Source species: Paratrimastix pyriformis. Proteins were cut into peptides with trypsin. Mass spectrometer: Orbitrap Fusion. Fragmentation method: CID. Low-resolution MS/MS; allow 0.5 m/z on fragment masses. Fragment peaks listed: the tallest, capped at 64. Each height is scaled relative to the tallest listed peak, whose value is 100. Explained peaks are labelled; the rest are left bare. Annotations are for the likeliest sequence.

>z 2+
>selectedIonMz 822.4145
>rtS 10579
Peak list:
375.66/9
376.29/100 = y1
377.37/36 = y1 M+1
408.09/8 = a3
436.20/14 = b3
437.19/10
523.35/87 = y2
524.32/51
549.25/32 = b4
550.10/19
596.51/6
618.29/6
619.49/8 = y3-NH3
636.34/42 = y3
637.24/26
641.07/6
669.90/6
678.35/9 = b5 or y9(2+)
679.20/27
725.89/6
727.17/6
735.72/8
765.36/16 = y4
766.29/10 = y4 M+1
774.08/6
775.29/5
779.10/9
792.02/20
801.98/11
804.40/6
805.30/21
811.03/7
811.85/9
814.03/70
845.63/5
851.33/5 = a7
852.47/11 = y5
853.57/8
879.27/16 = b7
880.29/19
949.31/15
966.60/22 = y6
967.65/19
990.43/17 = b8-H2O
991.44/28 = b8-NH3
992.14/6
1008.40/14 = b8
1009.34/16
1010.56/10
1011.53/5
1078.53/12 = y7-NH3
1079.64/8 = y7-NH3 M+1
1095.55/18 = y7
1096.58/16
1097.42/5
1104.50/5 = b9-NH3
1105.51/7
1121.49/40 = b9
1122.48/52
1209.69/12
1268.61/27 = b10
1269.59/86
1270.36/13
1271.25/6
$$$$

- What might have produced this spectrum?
  [Acetyl]-MDFLENSELFK[TMT6plex]
Posterior probability: 99%

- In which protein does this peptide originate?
  Adhesin domain-containing protein (PAPYR_2021, A0ABQ8USE1), residues 1 to 11.